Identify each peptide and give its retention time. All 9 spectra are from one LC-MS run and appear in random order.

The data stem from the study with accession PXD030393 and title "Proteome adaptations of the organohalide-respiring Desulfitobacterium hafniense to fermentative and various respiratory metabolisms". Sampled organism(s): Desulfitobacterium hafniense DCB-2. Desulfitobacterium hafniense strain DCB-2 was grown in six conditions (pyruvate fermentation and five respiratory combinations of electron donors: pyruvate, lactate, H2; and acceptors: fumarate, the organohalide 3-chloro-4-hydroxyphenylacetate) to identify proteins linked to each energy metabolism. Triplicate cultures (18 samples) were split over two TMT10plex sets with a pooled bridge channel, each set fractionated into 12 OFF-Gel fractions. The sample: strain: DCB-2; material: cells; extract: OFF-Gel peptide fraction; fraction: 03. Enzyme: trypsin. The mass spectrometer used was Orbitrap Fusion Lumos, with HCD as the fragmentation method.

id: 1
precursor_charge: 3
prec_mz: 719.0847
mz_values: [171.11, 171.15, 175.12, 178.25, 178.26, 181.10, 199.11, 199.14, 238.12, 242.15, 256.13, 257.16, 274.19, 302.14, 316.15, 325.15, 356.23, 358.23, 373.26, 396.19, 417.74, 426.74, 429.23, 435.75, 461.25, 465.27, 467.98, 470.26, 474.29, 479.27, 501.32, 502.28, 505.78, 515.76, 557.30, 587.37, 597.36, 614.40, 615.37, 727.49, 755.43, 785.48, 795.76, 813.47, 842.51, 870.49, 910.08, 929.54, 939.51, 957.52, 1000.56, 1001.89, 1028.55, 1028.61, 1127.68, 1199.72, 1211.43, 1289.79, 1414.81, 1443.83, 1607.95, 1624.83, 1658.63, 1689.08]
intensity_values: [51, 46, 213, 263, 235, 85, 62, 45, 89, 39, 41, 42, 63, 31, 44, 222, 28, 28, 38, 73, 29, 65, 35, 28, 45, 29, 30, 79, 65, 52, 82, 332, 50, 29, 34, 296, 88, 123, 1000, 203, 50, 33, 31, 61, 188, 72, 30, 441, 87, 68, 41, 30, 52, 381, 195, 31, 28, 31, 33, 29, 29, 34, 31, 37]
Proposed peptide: (tmt)-GAGSLPTGSAVVSDIIQVVR (confident, 99%)
Annotation: 171.11 = int. AV | 171.15 = int. VV-CO | 175.12 = y1 | 181.10 = int. PT-H2O | 199.11 = int. PT | 199.14 = int. VV | 238.12 = int. PTG-H2O | 242.15 = int. IQ | 256.13 = int. PTG | 257.16 = y2-NH3 | 274.19 = y2 | 302.14 = int. VSD | 316.15 = int. SDI | 356.23 = y3-NH3 | 358.23 = b2 | 373.26 = y3 | 429.23 = int. SDII | 470.26 = int. DIIQ | 474.29 = a4 | 501.32 = y4 | 502.28 = b4 | 587.37 = a5 | 597.36 = b5-H2O | 614.40 = y5 | 615.37 = b5 | 727.49 = y6 | 785.48 = a7 | 813.47 = b7 | 842.51 = y7 | 870.49 = b8 | 929.54 = y8 | 939.51 = b9-H2O | 957.52 = b9 | 1028.61 = y9 | 1127.68 = y10 | 1443.83 = y14
RT (min): 119.2

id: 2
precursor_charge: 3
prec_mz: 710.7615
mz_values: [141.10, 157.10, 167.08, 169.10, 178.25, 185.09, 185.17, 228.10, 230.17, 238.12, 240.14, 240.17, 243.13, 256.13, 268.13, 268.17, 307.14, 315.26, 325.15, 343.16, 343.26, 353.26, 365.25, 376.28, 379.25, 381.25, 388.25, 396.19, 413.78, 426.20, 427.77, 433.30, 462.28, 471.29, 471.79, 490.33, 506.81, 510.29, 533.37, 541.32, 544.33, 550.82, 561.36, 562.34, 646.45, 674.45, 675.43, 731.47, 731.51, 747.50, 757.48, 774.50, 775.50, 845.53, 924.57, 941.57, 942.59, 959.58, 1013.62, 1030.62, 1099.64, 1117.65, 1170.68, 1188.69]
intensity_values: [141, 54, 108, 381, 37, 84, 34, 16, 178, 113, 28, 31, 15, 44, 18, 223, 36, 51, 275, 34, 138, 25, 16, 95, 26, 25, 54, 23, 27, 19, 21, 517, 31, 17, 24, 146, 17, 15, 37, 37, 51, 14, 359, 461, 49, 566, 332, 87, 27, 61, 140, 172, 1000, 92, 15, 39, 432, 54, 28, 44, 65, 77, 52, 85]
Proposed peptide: (tmt)-IFALTPSASAPAVIEGK(tmt) (confident, 99%)
Annotation: 141.10 = int. AP-CO | 157.10 = int. PS-CO | 167.08 = int. PS-H2O | 169.10 = int. AP | 185.09 = int. PS | 230.17 = tag ion | 238.12 = int. PSA-H2O | 240.14 = int. APA | 243.13 = int. IE | 256.13 = int. PSA | 268.17 = int. PAV | 315.26 = a1 | 343.16 = int. PSAS | 343.26 = b1 | 376.28 = y1 | 381.25 = int. PAVI | 433.30 = y2 | 471.79 = y7²⁺ | 490.33 = b2 | 510.29 = int. PAVIE | 533.37 = a3 | 544.33 = y3-H2O | 561.36 = b3 | 562.34 = y3 | 646.45 = a4 | 674.45 = b4 | 675.43 = y4 | 747.50 = a5 | 757.48 = b5-H2O | 774.50 = y5 | 775.50 = b5 | 845.53 = y6 | 924.57 = y7-H2O | 941.57 = b7-H2O | 942.59 = y7 | 959.58 = b7 | 1013.62 = y8 | 1030.62 = b8 | 1099.64 = b9-H2O | 1117.65 = b9 | 1170.68 = b10-H2O | 1188.69 = b10
RT (min): 110.6

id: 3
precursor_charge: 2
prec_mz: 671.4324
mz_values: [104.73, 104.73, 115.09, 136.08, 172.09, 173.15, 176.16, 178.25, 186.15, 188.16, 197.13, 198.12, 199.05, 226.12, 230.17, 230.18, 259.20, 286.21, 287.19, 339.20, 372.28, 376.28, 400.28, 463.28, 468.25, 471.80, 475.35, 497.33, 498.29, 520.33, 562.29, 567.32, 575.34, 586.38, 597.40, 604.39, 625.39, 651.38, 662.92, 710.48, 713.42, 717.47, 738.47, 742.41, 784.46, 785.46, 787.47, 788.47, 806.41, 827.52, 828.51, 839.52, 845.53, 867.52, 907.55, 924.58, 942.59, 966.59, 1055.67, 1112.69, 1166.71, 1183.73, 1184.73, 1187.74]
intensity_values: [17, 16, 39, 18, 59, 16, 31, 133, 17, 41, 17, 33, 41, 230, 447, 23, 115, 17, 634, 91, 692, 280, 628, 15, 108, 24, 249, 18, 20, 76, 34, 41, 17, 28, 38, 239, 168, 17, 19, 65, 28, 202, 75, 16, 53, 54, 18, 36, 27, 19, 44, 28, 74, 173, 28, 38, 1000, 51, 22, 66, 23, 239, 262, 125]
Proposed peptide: (tmt)-GIPQIEVK(tmt) (confident, 99%)
Annotation: 198.12 = int. PQ-CO | 226.12 = int. PQ | 230.17 = tag ion | 259.20 = a1 | 287.19 = b1 | 339.20 = int. IPQ | 372.28 = a2 | 376.28 = y1 | 400.28 = b2 | 463.28 = y6-NH3²⁺ | 468.25 = int. PQIE | 471.80 = y6²⁺ | 475.35 = y2 | 497.33 = b3 | 567.32 = int. PQIEV | 586.38 = y3-H2O | 597.40 = a4 | 604.39 = y3 | 625.39 = b4 | 662.92 = parent-NH3²⁺ | 710.48 = a5 | 717.47 = y4 | 738.47 = b5 | 827.52 = y5-H2O | 828.51 = y5-NH3 | 839.52 = a6 | 845.53 = y5 | 867.52 = b6 | 924.58 = y6-H2O | 942.59 = y6 | 966.59 = b7 | 1055.67 = y7
RT (min): 87.0

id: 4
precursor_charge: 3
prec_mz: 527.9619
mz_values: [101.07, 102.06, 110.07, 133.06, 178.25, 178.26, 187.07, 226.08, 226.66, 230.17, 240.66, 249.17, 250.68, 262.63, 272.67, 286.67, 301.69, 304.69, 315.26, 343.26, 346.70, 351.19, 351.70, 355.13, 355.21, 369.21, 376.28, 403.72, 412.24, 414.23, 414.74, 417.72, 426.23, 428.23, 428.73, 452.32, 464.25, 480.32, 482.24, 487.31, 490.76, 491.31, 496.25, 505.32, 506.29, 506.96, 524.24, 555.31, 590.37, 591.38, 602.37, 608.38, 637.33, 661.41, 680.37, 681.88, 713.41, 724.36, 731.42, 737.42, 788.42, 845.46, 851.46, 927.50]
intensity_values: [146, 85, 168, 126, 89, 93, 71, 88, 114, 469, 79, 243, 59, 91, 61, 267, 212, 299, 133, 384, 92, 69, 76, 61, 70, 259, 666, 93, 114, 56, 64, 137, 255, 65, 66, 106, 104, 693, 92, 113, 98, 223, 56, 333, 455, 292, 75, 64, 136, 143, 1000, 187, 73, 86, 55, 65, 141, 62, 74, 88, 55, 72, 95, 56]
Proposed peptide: (tmt)-IHQENEPEK(tmt) (confident, 99%)
Annotation: 101.07 = imm Q | 102.06 = imm E | 110.07 = imm H | 230.17 = tag ion | 240.66 = b2²⁺ | 301.69 = y3²⁺ | 304.69 = b3²⁺ | 315.26 = a1 | 343.26 = b1 | 369.21 = b4²⁺ | 376.28 = y1 | 417.72 = b5-NH3²⁺ | 426.23 = b5²⁺ | 452.32 = a2 | 480.32 = b2 | 482.24 = b6-NH3²⁺ | 487.31 = y2-H2O | 490.76 = b6²⁺ | 505.32 = y2 | 602.37 = y3 | 608.38 = b3 | 713.41 = y4-H2O | 731.42 = y4 | 737.42 = b4 | 845.46 = y5 | 851.46 = b5
RT (min): 51.5

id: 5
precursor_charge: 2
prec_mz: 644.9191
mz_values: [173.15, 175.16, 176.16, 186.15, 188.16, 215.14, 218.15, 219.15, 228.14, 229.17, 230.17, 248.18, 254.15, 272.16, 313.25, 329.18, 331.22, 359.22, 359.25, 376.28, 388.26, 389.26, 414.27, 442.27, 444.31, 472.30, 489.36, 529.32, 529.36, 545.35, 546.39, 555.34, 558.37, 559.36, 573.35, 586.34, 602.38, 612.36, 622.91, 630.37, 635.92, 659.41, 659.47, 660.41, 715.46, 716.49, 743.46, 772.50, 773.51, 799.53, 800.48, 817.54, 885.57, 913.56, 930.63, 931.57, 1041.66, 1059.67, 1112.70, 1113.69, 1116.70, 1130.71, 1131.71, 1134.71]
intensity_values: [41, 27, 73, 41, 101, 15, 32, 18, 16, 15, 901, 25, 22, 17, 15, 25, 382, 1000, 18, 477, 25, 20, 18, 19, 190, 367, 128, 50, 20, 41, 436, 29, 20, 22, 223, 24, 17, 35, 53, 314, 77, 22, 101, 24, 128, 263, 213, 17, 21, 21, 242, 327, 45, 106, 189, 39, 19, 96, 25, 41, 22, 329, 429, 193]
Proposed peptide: (tmt)-EITGLGLK(tmt) (confident, 99%)
Annotation: 215.14 = int. IT | 228.14 = int. GLG | 230.17 = tag ion | 254.15 = int. ITG-H2O | 272.16 = int. ITG | 329.18 = int. TGLG | 331.22 = a1 | 359.22 = b1 | 359.25 = y1-NH3 | 376.28 = y1 | 444.31 = a2 | 472.30 = b2 | 489.36 = y2 | 529.36 = y3-NH3 | 545.35 = a3 | 546.39 = y3 | 555.34 = b3-H2O | 573.35 = b3 | 602.38 = a4 | 612.36 = b4-H2O | 630.37 = b4 | 635.92 = parent-H2O²⁺ | 659.47 = y4 | 715.46 = a5 | 716.49 = y5 | 743.46 = b5 | 799.53 = y6-H2O | 800.48 = b6 | 817.54 = y6 | 885.57 = a7 | 913.56 = b7 | 930.63 = y7
RT (min): 88.6

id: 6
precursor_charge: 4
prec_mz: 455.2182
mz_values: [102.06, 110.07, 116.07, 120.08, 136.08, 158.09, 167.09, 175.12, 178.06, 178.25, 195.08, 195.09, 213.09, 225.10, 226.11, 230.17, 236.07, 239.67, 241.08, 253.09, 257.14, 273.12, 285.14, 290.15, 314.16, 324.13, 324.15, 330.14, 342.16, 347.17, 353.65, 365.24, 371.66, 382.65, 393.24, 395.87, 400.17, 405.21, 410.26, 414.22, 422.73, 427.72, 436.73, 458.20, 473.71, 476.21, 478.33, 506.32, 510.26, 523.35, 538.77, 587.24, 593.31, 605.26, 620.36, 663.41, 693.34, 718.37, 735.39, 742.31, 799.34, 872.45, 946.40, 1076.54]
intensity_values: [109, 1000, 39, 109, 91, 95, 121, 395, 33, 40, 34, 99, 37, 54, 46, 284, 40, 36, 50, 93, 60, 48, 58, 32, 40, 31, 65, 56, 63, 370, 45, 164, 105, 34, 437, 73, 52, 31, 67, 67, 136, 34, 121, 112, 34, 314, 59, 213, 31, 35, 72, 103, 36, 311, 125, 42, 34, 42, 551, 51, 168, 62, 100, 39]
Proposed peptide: (tmt)-YINDHFGHEEGDR (confident, 99%)
Annotation: 102.06 = imm E | 110.07 = imm H | 120.08 = imm F | 136.08 = imm Y | 158.09 = y1-NH3 | 167.09 = int. GH-CO | 175.12 = y1 | 195.09 = int. GH | 225.10 = int. DH-CO | 230.17 = tag ion | 253.09 = int. DH | 257.14 = int. HF-CO | 273.12 = y2-NH3 | 285.14 = int. HF | 290.15 = y2 | 324.13 = int. GHE | 330.14 = y3-NH3 | 342.16 = int. HFG | 347.17 = y3 | 365.24 = a1 | 371.66 = y6²⁺ | 393.24 = b1 | 400.17 = y7²⁺ | 427.72 = b5-H2O²⁺ | 436.73 = b5²⁺ | 458.20 = y4-H2O | 473.71 = y8²⁺ | 476.21 = y4 | 478.33 = a2 | 506.32 = b2 | 510.26 = b6²⁺ | 538.77 = b7²⁺ | 587.24 = y5-H2O | 605.26 = y5 | 620.36 = b3 | 718.37 = b4-NH3 | 735.39 = b4 | 742.31 = y6 | 799.34 = y7 | 872.45 = b5 | 946.40 = y8 | 1076.54 = b7
RT (min): 58.4

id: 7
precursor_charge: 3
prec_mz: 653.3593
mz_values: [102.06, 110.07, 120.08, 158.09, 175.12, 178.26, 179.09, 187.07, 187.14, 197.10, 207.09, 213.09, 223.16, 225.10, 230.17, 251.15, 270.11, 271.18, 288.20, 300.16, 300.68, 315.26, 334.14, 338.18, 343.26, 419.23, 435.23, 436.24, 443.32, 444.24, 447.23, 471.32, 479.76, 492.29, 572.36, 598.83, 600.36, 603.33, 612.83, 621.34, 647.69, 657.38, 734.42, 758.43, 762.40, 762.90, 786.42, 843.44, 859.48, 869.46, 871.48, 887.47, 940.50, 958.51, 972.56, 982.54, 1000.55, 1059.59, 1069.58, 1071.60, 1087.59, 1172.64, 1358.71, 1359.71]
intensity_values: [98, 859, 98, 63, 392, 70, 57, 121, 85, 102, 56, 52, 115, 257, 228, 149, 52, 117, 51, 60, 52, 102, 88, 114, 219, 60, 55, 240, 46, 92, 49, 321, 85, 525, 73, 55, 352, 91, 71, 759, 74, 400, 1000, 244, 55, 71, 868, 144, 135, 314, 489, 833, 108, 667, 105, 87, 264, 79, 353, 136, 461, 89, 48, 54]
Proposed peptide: (tmt)-LQEGETLSHLEGFIR (confident, 99%)
Annotation: 102.06 = imm E | 110.07 = imm H | 120.08 = imm F | 158.09 = y1-NH3 | 175.12 = y1 | 187.07 = int. EG | 197.10 = int. SH-CO | 207.09 = int. SH-H2O | 223.16 = int. HL-CO | 225.10 = int. SH | 230.17 = tag ion | 251.15 = int. HL | 271.18 = y2-NH3 | 288.20 = y2 | 300.16 = int. LEG | 315.26 = a1 | 334.14 = int. EGF | 338.18 = int. LSH | 343.26 = b1 | 436.24 = y7²⁺ | 443.32 = a2 | 447.23 = int. LEGF | 471.32 = b2 | 479.76 = y8²⁺ | 492.29 = y4 | 572.36 = a3 | 600.36 = b3 | 603.33 = y5-H2O | 612.83 = b9²⁺ | 621.34 = y5 | 647.69 = parent-NH3³⁺ | 657.38 = b4 | 734.42 = y6 | 758.43 = a5 | 762.40 = b12²⁺ | 762.90 = b12²⁺ isotope | 786.42 = b5 | 859.48 = a6 | 869.46 = b6-H2O | 871.48 = y7 | 887.47 = b6 | 940.50 = y8-H2O | 958.51 = y8 | 972.56 = a7 | 982.54 = b7-H2O | 1000.55 = b7 | 1059.59 = a8 | 1069.58 = b8-H2O | 1071.60 = y9 | 1087.59 = b8 | 1172.64 = y10 | 1358.71 = y12 | 1359.71 = y12 isotope
RT (min): 97.7

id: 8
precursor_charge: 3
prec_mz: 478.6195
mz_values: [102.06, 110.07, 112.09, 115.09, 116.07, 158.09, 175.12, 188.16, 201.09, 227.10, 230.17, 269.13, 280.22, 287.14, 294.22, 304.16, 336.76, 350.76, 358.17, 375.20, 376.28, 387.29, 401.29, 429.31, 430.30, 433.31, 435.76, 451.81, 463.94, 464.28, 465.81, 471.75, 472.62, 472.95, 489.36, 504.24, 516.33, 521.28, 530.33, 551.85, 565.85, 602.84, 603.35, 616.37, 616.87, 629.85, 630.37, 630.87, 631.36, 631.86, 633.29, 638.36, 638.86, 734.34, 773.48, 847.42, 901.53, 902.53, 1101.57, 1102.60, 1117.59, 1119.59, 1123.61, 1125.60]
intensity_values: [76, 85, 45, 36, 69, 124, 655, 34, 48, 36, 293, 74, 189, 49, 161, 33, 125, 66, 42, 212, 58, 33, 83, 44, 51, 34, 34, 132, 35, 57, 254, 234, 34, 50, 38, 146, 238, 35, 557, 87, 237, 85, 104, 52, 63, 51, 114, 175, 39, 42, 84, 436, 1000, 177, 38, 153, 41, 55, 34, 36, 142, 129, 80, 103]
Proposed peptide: (tmt)-K(tmt)ITEEAER (confident, 99%)
Annotation: 102.06 = imm E | 112.09 = imm R-NH3 | 158.09 = y1-NH3 | 175.12 = y1 | 230.17 = tag ion | 287.14 = y2-NH3 | 294.22 = b1²⁺ | 304.16 = y2 | 350.76 = b2²⁺ | 358.17 = y3-NH3 | 375.20 = y3 | 401.29 = b3²⁺ | 465.81 = b4²⁺ | 472.62 = parent-H2O³⁺ | 472.95 = parent-H2O³⁺ isotope | 504.24 = y4 | 530.33 = b5²⁺ | 565.85 = b6²⁺ | 630.37 = b7²⁺ | 630.87 = b7²⁺ isotope | 633.29 = y5 | 734.34 = y6 | 847.42 = y7
RT (min): 53.4

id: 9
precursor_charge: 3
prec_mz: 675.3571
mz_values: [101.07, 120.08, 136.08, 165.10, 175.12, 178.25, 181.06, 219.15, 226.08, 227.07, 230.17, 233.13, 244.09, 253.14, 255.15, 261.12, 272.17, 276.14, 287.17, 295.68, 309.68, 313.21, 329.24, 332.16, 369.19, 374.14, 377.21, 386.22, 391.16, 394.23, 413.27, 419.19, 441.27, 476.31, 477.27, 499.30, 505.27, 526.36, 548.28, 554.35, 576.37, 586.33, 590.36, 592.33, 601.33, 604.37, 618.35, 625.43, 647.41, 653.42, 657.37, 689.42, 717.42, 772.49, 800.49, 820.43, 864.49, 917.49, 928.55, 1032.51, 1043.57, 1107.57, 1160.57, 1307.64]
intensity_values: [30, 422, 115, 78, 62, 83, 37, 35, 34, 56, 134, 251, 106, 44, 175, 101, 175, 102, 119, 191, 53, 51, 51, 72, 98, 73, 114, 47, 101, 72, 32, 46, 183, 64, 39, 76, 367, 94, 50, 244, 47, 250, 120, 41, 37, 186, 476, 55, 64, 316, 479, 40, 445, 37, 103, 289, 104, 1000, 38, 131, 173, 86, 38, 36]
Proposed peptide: (tmt)-M(ox)QIVFQDPYASLNPR (confident, 99%)
Annotation: 101.07 = imm Q | 120.08 = imm F | 136.08 = imm Y | 175.12 = y1 | 230.17 = tag ion | 233.13 = int. PY-CO | 244.09 = int. QD | 255.15 = y2-NH3 | 261.12 = int. PY | 272.17 = y2 | 276.14 = int. FQ | 332.16 = int. PYA | 369.19 = y3-NH3 | 377.21 = b1 | 386.22 = y3 | 391.16 = int. FQD | 419.19 = int. PYAS | 441.27 = b2-CH4SO | 477.27 = a2 | 499.30 = y4 | 505.27 = b2 | 554.35 = b3-CH4SO | 586.33 = y5 | 590.36 = a3 | 618.35 = b3 | 653.42 = b4-CH4SO | 657.37 = y6 | 689.42 = a4 | 717.42 = b4 | 800.49 = b5-CH4SO | 820.43 = y7 | 864.49 = b5 | 917.49 = y8 | 928.55 = b6-CH4SO | 1032.51 = y9 | 1043.57 = b7-CH4SO | 1107.57 = b7 | 1160.57 = y10 | 1307.64 = y11
RT (min): 95.1